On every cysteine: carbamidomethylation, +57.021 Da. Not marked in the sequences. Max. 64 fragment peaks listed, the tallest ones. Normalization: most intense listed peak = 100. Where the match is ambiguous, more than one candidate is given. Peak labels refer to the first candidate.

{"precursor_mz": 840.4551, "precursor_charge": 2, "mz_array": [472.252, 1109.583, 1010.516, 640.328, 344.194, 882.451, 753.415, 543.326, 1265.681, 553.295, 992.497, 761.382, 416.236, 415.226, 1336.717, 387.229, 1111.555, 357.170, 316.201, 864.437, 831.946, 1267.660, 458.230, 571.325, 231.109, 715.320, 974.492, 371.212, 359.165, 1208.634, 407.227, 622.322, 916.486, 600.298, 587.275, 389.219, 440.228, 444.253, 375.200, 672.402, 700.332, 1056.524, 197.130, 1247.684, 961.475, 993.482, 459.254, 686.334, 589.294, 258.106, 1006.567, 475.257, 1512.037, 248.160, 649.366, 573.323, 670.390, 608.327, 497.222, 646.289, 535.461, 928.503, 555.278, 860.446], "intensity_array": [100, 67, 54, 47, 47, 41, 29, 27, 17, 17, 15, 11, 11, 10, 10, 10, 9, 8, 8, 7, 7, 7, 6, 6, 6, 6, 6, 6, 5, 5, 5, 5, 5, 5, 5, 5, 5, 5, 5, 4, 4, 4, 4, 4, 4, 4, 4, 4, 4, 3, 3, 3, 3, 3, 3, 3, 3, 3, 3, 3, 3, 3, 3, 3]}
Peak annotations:
mz,ion
248.160,y2 +TK
553.295,y5 +FGT
640.328,y6 +S
753.415,y7 +I
882.451,y8 +E
1010.516,y9 +Q
1109.583,y10 +V
1208.634,y11 +V
1265.681,y12 +G
1336.717,y13 +A
197.130,b2 +(+26.02)-LG
344.194,b3 +F
415.226,b4 +A
472.252,b5 +G
571.325,b6 +V
670.390,b7 +V
622.322,y6-H2O
864.437,y8-H2O
992.497,y9-H2O
993.482,y9-NH3
1247.684,y12-H2O
316.201,a3
543.326,a6
831.946,prec-NH3^2+
258.106,internal-QE
375.200,internal-FAGV
Rank 1: (+26.02)-LGFAGVVQEISFGTTK
Confidence: good, 90%
Close rivals: n/a
Mods: an acetaldehyde adduct on the N-terminus; Error: +1.6 ppm; Bond coverage: 11 of 15; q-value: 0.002; Taxon: Mus musculus; Measured neutral mass: 1678.896 Da; Residues whose order the peaks leave open: L1-G2, F12-T14, T15-K16

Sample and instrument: The sample comes from Mus musculus. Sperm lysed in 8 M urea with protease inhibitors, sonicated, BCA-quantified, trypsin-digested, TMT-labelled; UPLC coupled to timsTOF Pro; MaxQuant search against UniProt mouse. Sample conditions: material: sperm from caudal epididymis; time: 8 weeks old; multiplexed genotypes: Tmem232 knockout and wild type. The enzyme used for digestion was trypsin. Instrument for these spectra: timsTOF Pro. Fragments with a clear isotope pattern were recalculated as singly charged ions.